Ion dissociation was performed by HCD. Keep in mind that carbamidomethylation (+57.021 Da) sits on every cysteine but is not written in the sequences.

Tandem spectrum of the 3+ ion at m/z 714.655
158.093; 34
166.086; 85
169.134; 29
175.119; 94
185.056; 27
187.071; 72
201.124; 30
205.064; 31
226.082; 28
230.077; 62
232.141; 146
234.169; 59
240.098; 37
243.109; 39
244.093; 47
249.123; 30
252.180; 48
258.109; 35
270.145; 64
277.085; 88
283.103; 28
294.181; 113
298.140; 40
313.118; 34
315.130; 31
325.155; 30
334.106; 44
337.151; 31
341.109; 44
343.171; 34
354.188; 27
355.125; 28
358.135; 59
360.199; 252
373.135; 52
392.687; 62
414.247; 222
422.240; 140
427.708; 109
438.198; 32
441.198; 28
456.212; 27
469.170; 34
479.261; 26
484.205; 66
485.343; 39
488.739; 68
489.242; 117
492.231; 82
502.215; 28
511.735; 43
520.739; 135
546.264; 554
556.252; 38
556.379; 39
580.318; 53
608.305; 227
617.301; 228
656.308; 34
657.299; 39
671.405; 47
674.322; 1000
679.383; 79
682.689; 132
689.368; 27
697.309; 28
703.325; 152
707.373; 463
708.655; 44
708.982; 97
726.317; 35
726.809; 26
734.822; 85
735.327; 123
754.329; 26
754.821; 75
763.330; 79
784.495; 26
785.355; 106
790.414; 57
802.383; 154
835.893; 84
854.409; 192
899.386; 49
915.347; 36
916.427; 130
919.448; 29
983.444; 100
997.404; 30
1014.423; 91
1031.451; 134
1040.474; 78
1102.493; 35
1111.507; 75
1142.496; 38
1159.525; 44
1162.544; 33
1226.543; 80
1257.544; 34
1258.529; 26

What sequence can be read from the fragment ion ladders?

Charge 3+ and m/z 714.655 put the neutral mass of the precursor at 2140.943 Da.

y series read C-terminus first; origin at water plus a proton (19.018):
y1 175.119: +156.101 = R
y2 232.141: +57.022 = G
y3 360.199: +128.058 = Q
y4 489.242: +129.043 = E
y5 546.264: +57.022 = G
y6 617.301: +71.037 = A
y7 674.322: +57.021 = G
y8 802.383: +128.061 = Q
y9 916.427: +114.044 = N
y10 1031.451: +115.024 = D
y11 1102.493: +71.042 = A
From the last y ion to the whole peptide (MH+): 1039.46 = an open gap

Stepping through the b ions from the N-terminus, beginning from a proton (1.007):
b ion 294.181: +293.174 = a gap, perhaps H + R
b ion 422.240: +128.059 = Q
b ion 479.261: +57.021 = G
b ion 608.305: +129.044 = E
b ion 707.373: +99.068 = V
b ion 854.409: +147.036 = M(+15.99)
b ion 983.444: +129.035 = E
b ion 1040.474: +57.030 = G
b ion 1111.507: +71.033 = A
b ion 1226.543: +115.036 = D

Combined: {293.174}QGEVM[+15.9949]EGADNQGAGEQGR. These steps give only the mass of each gap.

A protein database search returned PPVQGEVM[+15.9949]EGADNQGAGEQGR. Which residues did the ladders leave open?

PPV weighs 293.174, for the gap of 293.174.
Calculated mass 2140.944 Da; observed 2140.943 Da.

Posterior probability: 99%
Peaks accounted for: 175.12 = y(1); 232.14 = y(2); 360.20 = y(3); 489.24 = y(4); 546.26 = y(5); 617.30 = y(6); 674.32 = y(7); 802.38 = y(8); 916.43 = y(9); 1031.45 = y(10); 1102.49 = y(11); 294.18 = b(3); 422.24 = b(4); 479.26 = b(5); 608.31 = b(6); 707.37 = b(7); 854.41 = b(8); 983.44 = b(9); 1040.47 = b(10); 1111.51 = b(11); 1226.54 = b(12); 158.09 = y(1)-NH3; 343.17 = y(3)-NH3; 656.31 = y(7)-H2O; 657.30 = y(7)-NH3; 785.36 = y(8)-NH3; 392.69 = y(8)-H2O++; 1014.42 = y(10)-NH3; 689.37 = b(7)-H2O; 790.41 = b(8)-CH4SO; 919.45 = b(9)-CH4SO; 1162.54 = b(12)-CH4SO; 708.66 = prec-H2O+++; 708.98 = prec-NH3+++; 187.07 = internal GE; 230.08 = internal DN; 240.10 = internal EQ-H2O; 243.11 = internal NQ; 244.09 = internal GAD; 258.11 = internal EQ; 277.09 = internal M[+15.9949]E; 315.13 = internal QGE; 334.11 = internal M[+15.9949]EG; 358.14 = internal DNQ; 373.14 = internal EGAD